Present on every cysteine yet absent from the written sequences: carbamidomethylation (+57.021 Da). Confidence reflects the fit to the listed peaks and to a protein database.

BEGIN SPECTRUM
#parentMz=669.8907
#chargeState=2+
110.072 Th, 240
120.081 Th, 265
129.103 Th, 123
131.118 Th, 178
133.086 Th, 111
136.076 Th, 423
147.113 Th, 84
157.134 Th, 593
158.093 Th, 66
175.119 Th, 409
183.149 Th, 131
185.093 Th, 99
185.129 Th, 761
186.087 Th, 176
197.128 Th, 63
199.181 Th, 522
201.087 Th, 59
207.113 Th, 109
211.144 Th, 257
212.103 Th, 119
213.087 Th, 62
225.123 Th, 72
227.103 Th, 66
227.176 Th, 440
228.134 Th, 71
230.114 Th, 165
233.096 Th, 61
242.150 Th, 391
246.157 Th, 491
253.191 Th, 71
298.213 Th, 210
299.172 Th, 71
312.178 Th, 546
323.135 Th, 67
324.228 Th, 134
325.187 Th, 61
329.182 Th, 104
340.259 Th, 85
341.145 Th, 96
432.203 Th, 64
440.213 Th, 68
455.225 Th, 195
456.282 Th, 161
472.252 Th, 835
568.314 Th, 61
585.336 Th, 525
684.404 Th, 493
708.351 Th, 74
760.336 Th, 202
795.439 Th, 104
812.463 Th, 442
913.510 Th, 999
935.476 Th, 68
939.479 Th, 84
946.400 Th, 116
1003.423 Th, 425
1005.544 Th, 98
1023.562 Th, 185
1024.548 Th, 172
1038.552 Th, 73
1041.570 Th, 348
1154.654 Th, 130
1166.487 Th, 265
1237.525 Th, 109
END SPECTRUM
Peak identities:
m/z 175.119: y1
m/z 246.157: y2
m/z 472.252: y4
m/z 585.336: y5
m/z 684.404: y6
m/z 812.463: y7
m/z 913.510: y8
m/z 1041.570: y9
m/z 1154.654: y10
m/z 185.129: b2
m/z 298.213: b3
m/z 158.093: y1-17
m/z 455.225: y4-17
m/z 568.314: y5-17
m/z 795.439: y7-17
m/z 1023.562: y9-18
m/z 1024.548: y9-17
m/z 157.134: a2
m/z 183.149: internal LP-28
m/z 199.181: internal LL-28
m/z 201.087: internal EA
m/z 211.144: internal LP
m/z 212.103: internal QT-18
m/z 227.103: internal PE
m/z 227.176: internal LL
m/z 228.134: internal QV
m/z 230.114: internal QT
m/z 242.150: internal LQ
m/z 329.182: internal TQV
m/z 456.282: internal LLQT
Match: ALLQTQVLPEAR - 0.99
Modifications: none
Theoretical neutral mass: 1337.7667 Da
Error: +0.1 ppm
Bonds covered: 9 of 11
Residues the ladder does not order: A1-L2, P9-E10

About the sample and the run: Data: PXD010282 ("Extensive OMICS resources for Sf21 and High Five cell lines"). Organisms in this study: Spodoptera frugiperda and Trichoplusia ni. Experimental condition: strain: Sf21; material: cells; extract: tryptic peptides, high pH reversed-phase prefractionated; method: MaxQuant Andromeda peak list, HCD FTMS. The proteins underwent trypsin digestion. Peaks come from MaxQuant's processed lists, in which most multiply charged fragments are given as 1+.